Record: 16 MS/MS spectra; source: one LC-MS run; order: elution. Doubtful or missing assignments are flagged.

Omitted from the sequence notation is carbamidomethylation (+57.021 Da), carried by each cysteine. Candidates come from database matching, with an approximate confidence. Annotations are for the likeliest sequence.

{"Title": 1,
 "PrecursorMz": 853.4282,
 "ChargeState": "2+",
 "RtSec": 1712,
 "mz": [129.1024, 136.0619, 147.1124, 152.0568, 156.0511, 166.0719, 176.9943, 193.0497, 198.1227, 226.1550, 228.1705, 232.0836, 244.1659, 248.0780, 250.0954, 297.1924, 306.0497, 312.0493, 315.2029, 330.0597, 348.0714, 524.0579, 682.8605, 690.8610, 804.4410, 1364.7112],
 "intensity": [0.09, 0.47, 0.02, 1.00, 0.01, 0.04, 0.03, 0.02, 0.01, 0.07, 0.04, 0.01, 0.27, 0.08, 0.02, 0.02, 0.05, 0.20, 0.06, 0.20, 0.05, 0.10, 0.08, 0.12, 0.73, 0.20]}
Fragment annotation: {"y1 +K": 147.1124, "y2 +P": 244.1659, "y3 +A": 315.2029, "b2 +KV": 228.1705, "y1-H2O": 129.1024, "y2-H2O": 226.1550, "y14-H3PO4++": 690.8610, "b3-H3PO4": 297.1924, "b14-H3PO4": 1364.7112, "b14-H3PO4++": 682.8605, "parent-H3PO4++": 804.4410}
ID: KVS[Phospho]KQEEASGGPLAPK [low] / KVSKQEEAS[Phospho]GGPLAPK [very low]
The peaks do not settle the modification site.

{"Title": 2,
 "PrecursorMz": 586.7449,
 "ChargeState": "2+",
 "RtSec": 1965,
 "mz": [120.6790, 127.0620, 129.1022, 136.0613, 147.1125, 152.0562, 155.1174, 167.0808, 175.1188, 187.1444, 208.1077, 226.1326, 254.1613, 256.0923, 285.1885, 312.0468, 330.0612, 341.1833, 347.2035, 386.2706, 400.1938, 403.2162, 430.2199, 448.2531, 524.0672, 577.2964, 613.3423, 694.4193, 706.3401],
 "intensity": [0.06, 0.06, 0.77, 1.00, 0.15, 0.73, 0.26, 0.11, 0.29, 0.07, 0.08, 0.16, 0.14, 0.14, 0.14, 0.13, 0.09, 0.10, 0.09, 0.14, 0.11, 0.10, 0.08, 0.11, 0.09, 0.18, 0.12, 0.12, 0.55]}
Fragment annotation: {"y1 +R": 175.1188, "y3 +AT": 347.2035, "y4 +T": 448.2531, "y5 +E": 577.2964, "y6 +E": 706.3401, "b3-H3PO4": 256.0923}
ID: ADS[Phospho]IEETATR [very high]

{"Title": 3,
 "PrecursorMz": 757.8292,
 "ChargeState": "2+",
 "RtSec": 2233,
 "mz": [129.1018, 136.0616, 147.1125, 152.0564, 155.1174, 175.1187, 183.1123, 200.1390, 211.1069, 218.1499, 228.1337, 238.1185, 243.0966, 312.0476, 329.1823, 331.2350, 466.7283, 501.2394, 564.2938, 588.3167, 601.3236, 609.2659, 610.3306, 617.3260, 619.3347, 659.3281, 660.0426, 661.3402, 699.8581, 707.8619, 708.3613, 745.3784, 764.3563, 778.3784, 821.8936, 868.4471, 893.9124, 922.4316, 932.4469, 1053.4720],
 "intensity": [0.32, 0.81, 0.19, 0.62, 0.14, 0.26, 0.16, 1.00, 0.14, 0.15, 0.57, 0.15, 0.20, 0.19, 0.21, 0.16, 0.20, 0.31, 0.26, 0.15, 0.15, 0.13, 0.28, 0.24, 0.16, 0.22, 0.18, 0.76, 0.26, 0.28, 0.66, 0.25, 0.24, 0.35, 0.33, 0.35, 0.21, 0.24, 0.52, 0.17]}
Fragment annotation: {"y1 +K": 147.1125, "y2 +A": 218.1499, "y3 +L": 331.2350, "y6 +NGD": 617.3260, "y7 +M[Oxidation]": 764.3563, "y9 +PA": 932.4469, "y9++": 466.7283, "b2 +NL": 228.1337, "b3 +T": 329.1823, "y1-H2O": 129.1018, "y9-CH4SO": 868.4471, "y10-H3PO4++": 501.2394, "b2-NH3": 211.1069, "a2": 200.1390}
ID: NLTSS[Phospho]PAM[Oxidation]NGDLAK [high] / NLTS[Phospho]SPAM[Oxidation]NGDLAK [very low]
The peaks do not settle the modification site.

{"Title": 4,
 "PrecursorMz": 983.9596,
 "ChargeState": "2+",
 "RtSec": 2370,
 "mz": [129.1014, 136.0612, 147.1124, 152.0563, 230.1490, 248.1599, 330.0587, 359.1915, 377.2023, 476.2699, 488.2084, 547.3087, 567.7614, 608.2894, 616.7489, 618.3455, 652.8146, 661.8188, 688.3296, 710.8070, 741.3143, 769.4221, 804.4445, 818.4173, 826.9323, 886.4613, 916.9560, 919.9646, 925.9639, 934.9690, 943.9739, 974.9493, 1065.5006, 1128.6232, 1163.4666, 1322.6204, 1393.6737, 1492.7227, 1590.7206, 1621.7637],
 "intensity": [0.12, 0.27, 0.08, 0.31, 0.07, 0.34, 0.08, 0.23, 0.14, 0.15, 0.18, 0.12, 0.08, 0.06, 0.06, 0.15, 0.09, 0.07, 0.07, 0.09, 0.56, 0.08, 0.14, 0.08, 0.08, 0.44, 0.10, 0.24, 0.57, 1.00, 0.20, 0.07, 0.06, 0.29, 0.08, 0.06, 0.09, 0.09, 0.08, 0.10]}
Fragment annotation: {"y1 +K": 147.1124, "y2 +T": 248.1599, "y3 +E": 377.2023, "y4 +V": 476.2699, "y5 +A": 547.3087, "y6 +A": 618.3455, "y8 +SV": 804.4445, "y11 +PQV": 1128.6232, "b4": 488.2084, "b10": 1163.4666, "b13++ +SVA": 710.8070, "b15 +AV": 1590.7206, "y1-H2O": 129.1014, "y2-H2O": 230.1490, "y3-H2O": 359.1915, "y15-H3PO4++": 769.4221, "y16-H3PO4++": 826.9323, "b7-H3PO4": 741.3143, "b10-H3PO4": 1065.5006, "b11-H2O++": 616.7489, "b13-H3PO4": 1322.6204, "b13-H3PO4++": 661.8188, "b14-H3PO4": 1393.6737, "b15-H3PO4": 1492.7227, "b16-H3PO4": 1621.7637, "parent-H3PO4++": 934.9690, "parent-H2O++": 974.9493}
ID: SEDRPSS[Phospho]PQVSVAAVETK [moderate] / SEDRPS[Phospho]SPQVSVAAVETK [very low]
The peaks do not settle the modification site.

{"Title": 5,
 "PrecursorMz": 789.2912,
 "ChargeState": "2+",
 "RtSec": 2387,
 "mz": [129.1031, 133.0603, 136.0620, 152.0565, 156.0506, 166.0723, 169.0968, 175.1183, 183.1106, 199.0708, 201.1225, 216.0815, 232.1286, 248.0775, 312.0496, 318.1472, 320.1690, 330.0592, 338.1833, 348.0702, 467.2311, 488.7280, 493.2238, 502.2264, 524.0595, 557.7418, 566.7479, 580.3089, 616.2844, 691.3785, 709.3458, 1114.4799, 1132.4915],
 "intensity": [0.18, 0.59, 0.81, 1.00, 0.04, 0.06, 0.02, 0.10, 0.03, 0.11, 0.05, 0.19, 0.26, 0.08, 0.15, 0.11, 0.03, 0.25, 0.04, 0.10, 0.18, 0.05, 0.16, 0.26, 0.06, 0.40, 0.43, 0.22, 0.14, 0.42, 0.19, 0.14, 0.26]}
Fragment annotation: {"y1 +N": 133.0603, "y2 +V": 232.1286, "b2 +IS": 201.1225, "b3 +H": 338.1833, "b4 +E": 467.2311, "b5 +L": 580.3089, "b6 +E": 709.3458, "b2-H2O": 183.1106, "b3-H2O": 320.1690}
ID: ISHELES[Phospho]SSS[Phospho]EVN [very low] / ISHELESS[Phospho]SS[Phospho]EVN [very low] / ISHELES[Phospho]SS[Phospho]SEVN [very low] / ISHELES[Phospho]S[Phospho]SSEVN [very low]
The peaks do not settle the modification site.

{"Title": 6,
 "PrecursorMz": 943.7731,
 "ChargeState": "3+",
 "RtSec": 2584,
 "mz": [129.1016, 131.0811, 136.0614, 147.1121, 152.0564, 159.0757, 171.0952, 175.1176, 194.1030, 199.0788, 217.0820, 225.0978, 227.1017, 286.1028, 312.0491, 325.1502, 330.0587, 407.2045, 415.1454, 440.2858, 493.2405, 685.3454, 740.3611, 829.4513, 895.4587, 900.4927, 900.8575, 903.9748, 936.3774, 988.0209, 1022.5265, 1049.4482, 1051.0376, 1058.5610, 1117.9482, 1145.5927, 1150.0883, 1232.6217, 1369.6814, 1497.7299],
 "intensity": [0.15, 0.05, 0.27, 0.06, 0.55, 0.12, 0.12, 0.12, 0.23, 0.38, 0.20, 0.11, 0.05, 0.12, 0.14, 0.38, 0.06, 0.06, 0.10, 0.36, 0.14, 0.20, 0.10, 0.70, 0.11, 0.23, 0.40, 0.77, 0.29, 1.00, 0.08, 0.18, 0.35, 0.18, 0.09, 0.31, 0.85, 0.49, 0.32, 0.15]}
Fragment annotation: {"y1 +R": 175.1176, "y8": 829.4513, "y9 +A": 900.4927, "y11 +AS": 1058.5610, "y12 +S": 1145.5927, "y13 +S": 1232.6217, "y14 +H": 1369.6814, "y14++": 685.3454, "y15 +Q": 1497.7299, "y18++ +PVI": 903.9748, "y20++ +PA": 988.0209, "b2 +ES": 217.0820, "b21++": 1049.4482, "y15-H2O++": 740.3611, "y18-NH3++": 895.4587, "y21-H3PO4++": 1022.5265, "y22-H3PO4++": 1051.0376, "y24-H3PO4++": 1150.0883, "b3-H2O": 286.1028, "b4-H2O": 415.1454, "int(TG-CO)": 131.0811, "int(TG)": 159.0757, "int(HS)": 225.0978, "int(EP)": 227.1017}
ID: ESSEPTGS[Phospho]PAPVIQHSSASAPSNGLSVR [very high]

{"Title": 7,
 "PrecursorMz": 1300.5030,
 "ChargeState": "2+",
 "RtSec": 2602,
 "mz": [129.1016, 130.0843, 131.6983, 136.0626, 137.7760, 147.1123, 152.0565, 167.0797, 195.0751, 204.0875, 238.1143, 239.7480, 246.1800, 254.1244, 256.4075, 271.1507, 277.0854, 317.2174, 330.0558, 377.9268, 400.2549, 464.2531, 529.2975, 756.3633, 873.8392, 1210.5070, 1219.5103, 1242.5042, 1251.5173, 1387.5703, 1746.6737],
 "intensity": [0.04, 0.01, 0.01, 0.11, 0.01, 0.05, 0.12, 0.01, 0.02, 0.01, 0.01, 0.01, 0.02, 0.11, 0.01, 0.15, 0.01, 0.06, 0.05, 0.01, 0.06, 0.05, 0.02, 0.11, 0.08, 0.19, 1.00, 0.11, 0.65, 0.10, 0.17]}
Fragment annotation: {"y1 +K": 147.1123, "y2 +V": 246.1800, "y3 +A": 317.2174, "y4 +M[Oxidation]": 464.2531, "y6 +YE": 756.3633, "y14": 1746.6737, "y14++": 873.8392, "b2 +NR": 271.1507, "y1-H2O": 129.1016, "y1-NH3": 130.0843, "y4-CH4SO": 400.2549, "y5-CH4SO": 529.2975, "b2-NH3": 254.1244, "b12-H3PO4": 1387.5703, "parent-H3PO4++": 1251.5173, "int(EM[Oxidation])": 277.0854}
ID: NRPGYVS[Phospho]EEEEDDEDYEM[Oxidation]AVK [high]

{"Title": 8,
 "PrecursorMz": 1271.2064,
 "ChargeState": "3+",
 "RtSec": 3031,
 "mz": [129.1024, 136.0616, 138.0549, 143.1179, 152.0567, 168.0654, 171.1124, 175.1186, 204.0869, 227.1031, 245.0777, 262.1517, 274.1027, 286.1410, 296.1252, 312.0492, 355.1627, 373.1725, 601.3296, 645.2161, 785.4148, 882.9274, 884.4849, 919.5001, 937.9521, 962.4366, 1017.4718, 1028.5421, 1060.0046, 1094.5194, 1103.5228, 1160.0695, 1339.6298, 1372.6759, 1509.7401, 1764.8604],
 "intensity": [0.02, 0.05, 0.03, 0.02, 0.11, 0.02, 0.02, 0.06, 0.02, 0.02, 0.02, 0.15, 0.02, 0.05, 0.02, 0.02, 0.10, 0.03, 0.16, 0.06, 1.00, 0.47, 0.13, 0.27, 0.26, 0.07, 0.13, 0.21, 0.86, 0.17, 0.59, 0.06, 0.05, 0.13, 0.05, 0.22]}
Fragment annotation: {"y1 +R": 175.1186, "y2 +S": 262.1517, "y5 +PLE": 601.3296, "y7 +PS": 785.4148, "y8 +V": 884.4849, "y10 +GS": 1028.5421, "y13 +ESQ": 1372.6759, "y14 +H": 1509.7401, "y17 +PAS": 1764.8604, "y17++": 882.9274, "y20++ +PEQ": 1060.0046, "y21++ +S": 1103.5228, "y22++ +L": 1160.0695, "b2 +VA": 171.1124, "b3 +D": 286.1410, "b4 +S": 373.1725, "y18-H2O++": 937.9521, "y21-H2O++": 1094.5194, "b4-H2O": 355.1627, "a2": 143.1179, "int(PE)": 227.1031, "int(DE)": 245.0777, "int(ADS)": 274.1027}
ID: VADSSSFDEDSS[Phospho]DALSPEQPASHESQGSVPSPLESR [very low] / VADSSSFDEDS[Phospho]SDALSPEQPASHESQGSVPSPLESR [very low] / VADSSS[Phospho]FDEDSSDALSPEQPASHESQGSVPSPLESR [very low] / VADSS[Phospho]SFDEDSSDALSPEQPASHESQGSVPSPLESR [very low]
The peaks do not settle the modification site.

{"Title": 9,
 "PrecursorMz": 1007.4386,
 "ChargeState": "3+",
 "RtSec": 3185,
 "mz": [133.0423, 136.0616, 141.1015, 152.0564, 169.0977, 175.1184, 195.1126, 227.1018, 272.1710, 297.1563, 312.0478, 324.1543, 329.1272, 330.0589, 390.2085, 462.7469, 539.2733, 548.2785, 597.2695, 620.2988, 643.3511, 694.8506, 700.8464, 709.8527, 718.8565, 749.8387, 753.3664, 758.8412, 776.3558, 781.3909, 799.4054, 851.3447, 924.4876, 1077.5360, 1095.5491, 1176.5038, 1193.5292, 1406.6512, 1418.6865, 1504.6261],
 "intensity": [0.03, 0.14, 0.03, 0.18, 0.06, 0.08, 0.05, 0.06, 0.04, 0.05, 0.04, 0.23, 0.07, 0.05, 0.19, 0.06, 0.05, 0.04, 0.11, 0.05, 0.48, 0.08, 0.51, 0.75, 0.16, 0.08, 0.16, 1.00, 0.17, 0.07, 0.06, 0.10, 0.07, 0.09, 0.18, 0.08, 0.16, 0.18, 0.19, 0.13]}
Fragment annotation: {"y1 +R": 175.1184, "y3 +SQ": 390.2085, "y6 +PGV": 643.3511, "y11": 1193.5292, "y11++": 597.2695, "y14++ +PPE": 758.8412, "b7": 851.3447, "b10 +PVE": 1176.5038, "b13 +CPA": 1504.6261, "y8-H3PO4": 799.4054, "y11-H3PO4": 1095.5491, "y11-H3PO4++": 548.2785, "y14-H3PO4++": 709.8527, "y14-H2O++": 749.8387, "b7-H3PO4": 753.3664, "b13-H3PO4": 1406.6512, "int(PA-CO)": 141.1015, "int(PA)": 169.0977, "int(PP)": 195.1126, "int(PE)": 227.1018, "int(PAQ)": 297.1563, "int(PPE)": 324.1543, "int(CPA)": 329.1272, "int(PPEPAQ)": 620.2988, "immonium C(cam)": 133.0423}
ID: ANTLS[Phospho]HFPVECPAPPEPAQSS[Phospho]PGVSQR [low] / ANT[Phospho]LSHFPVECPAPPEPAQSS[Phospho]PGVSQR [very low] / ANTLS[Phospho]HFPVECPAPPEPAQS[Phospho]SPGVSQR [very low] / ANT[Phospho]LSHFPVECPAPPEPAQS[Phospho]SPGVSQR [very low]
The peaks do not settle the modification site.

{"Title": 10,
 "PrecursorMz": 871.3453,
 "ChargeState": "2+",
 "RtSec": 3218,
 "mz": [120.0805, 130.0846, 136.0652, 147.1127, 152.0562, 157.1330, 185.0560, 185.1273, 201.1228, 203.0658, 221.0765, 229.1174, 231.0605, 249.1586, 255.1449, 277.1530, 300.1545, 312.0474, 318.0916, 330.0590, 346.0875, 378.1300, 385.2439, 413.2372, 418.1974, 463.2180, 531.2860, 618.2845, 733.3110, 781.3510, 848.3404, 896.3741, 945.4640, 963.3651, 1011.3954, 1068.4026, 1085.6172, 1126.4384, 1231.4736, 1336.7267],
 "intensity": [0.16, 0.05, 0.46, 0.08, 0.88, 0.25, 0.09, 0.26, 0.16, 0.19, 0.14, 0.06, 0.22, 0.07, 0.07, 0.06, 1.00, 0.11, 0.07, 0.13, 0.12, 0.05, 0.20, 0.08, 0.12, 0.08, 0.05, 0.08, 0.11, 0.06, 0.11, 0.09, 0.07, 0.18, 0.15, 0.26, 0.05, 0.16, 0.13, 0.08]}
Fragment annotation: {"y2 +DS": 221.0765, "b2 +LA": 185.1273, "b3 +D": 300.1545, "b4 +L": 413.2372, "y2-H2O": 203.0658, "y3-H2O": 318.0916, "y9-H3PO4": 1011.3954, "y10-H3PO4": 1068.4026, "y11-H3PO4": 1231.4736, "b9-H3PO4": 945.4640, "a2": 157.1330, "a4": 385.2439, "int(DL-CO)": 201.1228, "int(DL)": 229.1174, "int(DD)": 231.0605, "int(LY-CO)": 249.1586, "int(LY)": 277.1530, "int(DDD)": 346.0875, "int(FDD)": 378.1300, "int(ADLY)": 463.2180, "immonium F": 120.0805}
ID: LADLYGS[Phospho]KDTFDDDS [moderate] / LADLYGSKDT[Phospho]FDDDS [very low]
The peaks do not settle the modification site.

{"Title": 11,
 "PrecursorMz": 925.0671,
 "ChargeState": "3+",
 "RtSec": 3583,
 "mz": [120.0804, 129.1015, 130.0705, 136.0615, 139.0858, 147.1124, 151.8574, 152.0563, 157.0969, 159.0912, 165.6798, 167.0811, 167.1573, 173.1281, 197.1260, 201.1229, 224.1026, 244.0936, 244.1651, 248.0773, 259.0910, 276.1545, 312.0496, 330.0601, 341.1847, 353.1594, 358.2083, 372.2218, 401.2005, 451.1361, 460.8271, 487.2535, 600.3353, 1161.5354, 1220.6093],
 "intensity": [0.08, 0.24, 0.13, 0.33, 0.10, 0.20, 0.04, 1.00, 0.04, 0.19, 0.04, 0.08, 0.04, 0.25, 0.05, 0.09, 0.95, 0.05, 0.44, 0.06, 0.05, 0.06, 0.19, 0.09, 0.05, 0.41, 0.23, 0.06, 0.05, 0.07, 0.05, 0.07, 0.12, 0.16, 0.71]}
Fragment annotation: {"y1 +K": 147.1124, "y2 +P": 244.1651, "y3 +N": 358.2083, "y4 +E": 487.2535, "y5 +L": 600.3353, "y11": 1220.6093, "b3 +S[Phospho]PW": 451.1361, "y1-H2O": 129.1015, "y3-NH3": 341.1847, "b2-H3PO4": 167.0811, "b3-H3PO4": 353.1594, "immonium W": 159.0912}
ID: S[Phospho]PWSM[Oxidation]DENLM[Oxidation]HISYEAGILENPK [high]

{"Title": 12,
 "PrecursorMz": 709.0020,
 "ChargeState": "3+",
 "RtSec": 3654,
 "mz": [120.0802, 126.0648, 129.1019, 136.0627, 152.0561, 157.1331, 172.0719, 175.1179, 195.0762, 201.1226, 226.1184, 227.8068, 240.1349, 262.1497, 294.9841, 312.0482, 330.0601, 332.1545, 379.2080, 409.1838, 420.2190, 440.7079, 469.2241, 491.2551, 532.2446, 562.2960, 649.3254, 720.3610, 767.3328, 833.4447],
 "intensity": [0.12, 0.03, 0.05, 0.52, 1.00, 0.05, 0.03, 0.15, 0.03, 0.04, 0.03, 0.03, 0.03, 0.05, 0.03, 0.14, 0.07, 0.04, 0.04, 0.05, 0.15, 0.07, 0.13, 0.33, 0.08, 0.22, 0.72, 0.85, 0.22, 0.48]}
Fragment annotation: {"y1 +R": 175.1179, "y2 +S": 262.1497, "y4 +AS": 420.2190, "y5 +A": 491.2551, "y6 +A": 562.2960, "y7 +S": 649.3254, "y8 +A": 720.3610, "y9 +L": 833.4447, "y3-NH3": 332.1545, "b5-H3PO4": 409.1838, "b9-H3PO4": 767.3328, "int(PQ)": 226.1184}
ID: GS[Phospho]PQGSAAELGSGLLASAAASSR [moderate] / GSPQGS[Phospho]AAELGSGLLASAAASSR [very low]
The peaks do not settle the modification site.

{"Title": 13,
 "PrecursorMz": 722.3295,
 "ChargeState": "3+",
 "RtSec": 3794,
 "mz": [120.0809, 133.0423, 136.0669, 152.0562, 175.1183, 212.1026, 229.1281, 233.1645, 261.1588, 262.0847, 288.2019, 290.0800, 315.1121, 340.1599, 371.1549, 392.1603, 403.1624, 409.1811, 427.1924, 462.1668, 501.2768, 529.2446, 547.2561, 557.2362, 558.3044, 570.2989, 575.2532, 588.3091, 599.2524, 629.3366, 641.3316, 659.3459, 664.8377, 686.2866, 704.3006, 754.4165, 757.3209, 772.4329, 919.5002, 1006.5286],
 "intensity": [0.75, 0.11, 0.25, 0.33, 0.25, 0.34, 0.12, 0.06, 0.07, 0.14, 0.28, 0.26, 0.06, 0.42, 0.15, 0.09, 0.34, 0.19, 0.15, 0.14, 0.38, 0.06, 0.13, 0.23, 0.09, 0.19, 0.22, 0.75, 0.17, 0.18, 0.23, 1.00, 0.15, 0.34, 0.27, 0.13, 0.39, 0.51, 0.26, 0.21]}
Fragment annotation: {"y1 +R": 175.1183, "y2 +I": 288.2019, "y5 +GSS[Phospho]": 599.2524, "y6 +S": 686.2866, "y7 +A": 757.3209, "b4": 462.1668, "b5 +L": 575.2532, "y5-H3PO4": 501.2768, "y6-H3PO4": 588.3091, "y7-H3PO4": 659.3459, "y8-H3PO4": 772.4329, "y8-NH3++": 427.1924, "y9-H3PO4": 919.5002, "y10-H3PO4": 1006.5286, "b3-H2O": 315.1121, "b5-H2O": 557.2362, "b6-H2O": 704.3006, "a5": 547.2561, "int(PN)": 212.1026, "int(LF-CO)": 233.1645, "int(LF)": 261.1588, "int(TC)": 262.0847, "int(CE)": 290.0800, "int(PNQ)": 340.1599, "int(CEL)": 403.1624, "immonium F": 120.0809, "immonium C(cam)": 133.0423}
ID: ATCELFPNQSFLASGSS[Phospho]IR [moderate] / ATCELFPNQSFLASGS[Phospho]SIR [very low]
The peaks do not settle the modification site.

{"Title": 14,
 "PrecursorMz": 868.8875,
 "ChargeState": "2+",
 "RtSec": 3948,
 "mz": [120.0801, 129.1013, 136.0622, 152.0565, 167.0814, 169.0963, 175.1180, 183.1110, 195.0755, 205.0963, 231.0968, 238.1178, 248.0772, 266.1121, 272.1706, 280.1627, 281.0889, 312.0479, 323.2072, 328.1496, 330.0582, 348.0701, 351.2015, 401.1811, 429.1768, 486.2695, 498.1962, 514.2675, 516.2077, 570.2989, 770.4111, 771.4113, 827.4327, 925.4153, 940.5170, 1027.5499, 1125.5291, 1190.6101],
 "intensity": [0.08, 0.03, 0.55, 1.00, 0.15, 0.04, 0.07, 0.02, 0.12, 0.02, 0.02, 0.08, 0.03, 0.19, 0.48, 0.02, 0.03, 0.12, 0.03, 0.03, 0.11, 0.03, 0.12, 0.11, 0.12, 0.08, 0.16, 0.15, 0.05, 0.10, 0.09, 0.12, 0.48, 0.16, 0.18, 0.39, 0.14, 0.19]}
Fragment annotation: {"y1 +R": 175.1180, "y2 +P": 272.1706, "y9": 925.4153, "y11 +SL": 1125.5291, "b2 +LS[Phospho]": 281.0889, "y6-H3PO4": 570.2989, "y8-H3PO4": 770.4111, "y9-H3PO4": 827.4327, "y10-H3PO4": 940.5170, "y11-H3PO4": 1027.5499, "y12-H3PO4": 1190.6101, "b2-H3PO4": 183.1110, "b3-H3PO4": 280.1627, "b4-H3PO4": 351.2015, "b5-H3PO4": 514.2675, "b8-H3PO4": 771.4113, "int(PA)": 169.0963}
ID: LS[Phospho]PAYSLGSLTGAS[Phospho]PR [high]

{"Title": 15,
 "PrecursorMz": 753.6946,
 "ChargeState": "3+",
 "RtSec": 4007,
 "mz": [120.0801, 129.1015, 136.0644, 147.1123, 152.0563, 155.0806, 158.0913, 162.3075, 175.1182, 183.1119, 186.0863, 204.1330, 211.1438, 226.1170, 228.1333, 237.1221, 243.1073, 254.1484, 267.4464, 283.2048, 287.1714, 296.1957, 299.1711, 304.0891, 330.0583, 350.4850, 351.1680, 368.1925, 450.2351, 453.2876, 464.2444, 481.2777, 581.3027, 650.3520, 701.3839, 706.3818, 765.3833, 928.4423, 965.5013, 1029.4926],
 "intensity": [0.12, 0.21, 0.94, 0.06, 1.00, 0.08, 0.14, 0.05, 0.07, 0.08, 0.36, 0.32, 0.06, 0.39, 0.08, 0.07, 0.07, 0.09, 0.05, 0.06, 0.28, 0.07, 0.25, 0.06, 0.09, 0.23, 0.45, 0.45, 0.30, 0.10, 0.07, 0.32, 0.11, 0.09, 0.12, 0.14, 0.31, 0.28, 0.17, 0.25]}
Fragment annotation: {"y1 +K": 147.1123, "y2 +G": 204.1330, "y3 +M[Oxidation]": 351.1680, "y4 +V": 450.2351, "y6 +SL": 650.3520, "y7 +D": 765.3833, "y8 +Y": 928.4423, "y9 +T": 1029.4926, "b2 +NA": 186.0863, "b3 +I": 299.1711, "y1-H2O": 129.1015, "y3-CH4SO": 287.1714, "y7-CH4SO": 701.3839, "b4-H3PO4": 368.1925, "b5-H3PO4": 481.2777, "b7-H3PO4": 706.3818, "a2": 158.0913, "int(LP)": 211.1438, "int(PQ)": 226.1170, "int(LN)": 228.1333, "int(NQ)": 243.1073, "int(PQLNQ)": 581.3027}
ID: NAIS[Phospho]LPQLNQATYDSLVM[Oxidation]GK [very high]

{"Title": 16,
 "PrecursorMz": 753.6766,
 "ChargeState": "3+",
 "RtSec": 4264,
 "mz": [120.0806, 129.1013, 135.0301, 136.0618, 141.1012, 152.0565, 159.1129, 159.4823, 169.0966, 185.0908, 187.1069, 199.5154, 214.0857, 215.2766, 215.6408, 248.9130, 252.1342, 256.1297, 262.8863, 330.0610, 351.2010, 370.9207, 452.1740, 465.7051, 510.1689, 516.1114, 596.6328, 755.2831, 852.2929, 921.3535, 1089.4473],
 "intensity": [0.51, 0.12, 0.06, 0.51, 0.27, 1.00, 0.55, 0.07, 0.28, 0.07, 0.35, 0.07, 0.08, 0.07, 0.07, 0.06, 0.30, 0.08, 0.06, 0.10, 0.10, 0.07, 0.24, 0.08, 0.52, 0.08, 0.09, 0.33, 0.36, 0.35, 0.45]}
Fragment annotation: {"y6": 755.2831, "y8++ +PS[Phospho]": 510.1689, "b2 +SV": 187.1069, "y1-H2O": 129.1013, "y8-H3PO4": 921.3535, "y10-H3PO4": 1089.4473, "b2-H2O": 169.0966, "a2": 159.1129, "immonium F": 120.0806}
ID: SVFPATVSAVLPAPS[Phospho]PCSS[Phospho]PK [low] / SVFPATVSAVLPAPS[Phospho]PCS[Phospho]SPK [very low]
The peaks do not settle the modification site.

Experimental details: Taxon: Mus musculus. The study asks how doxorubicin-induced reprogramming of tumour endothelial cells alters angiocrine signalling and promotes chemoresistance in the MMTV-PyMT mouse breast cancer model. For phosphoproteomics, MMTV-PyMT tumour-derived cancer cells were primed with conditioned media from tumour endothelial cells treated with vehicle or doxorubicin, then treated with vehicle (PBS) or doxorubicin for 45 minutes or 2 days. Sample conditions: strain: MMTV-PyMT tumour-derived cancer cells; material: cultured tumour epithelial cells; time: 2 days; extract: phosphopeptides (TiO2 enrichment). For digestion, trypsin was used. Instrument for these spectra: Q Exactive.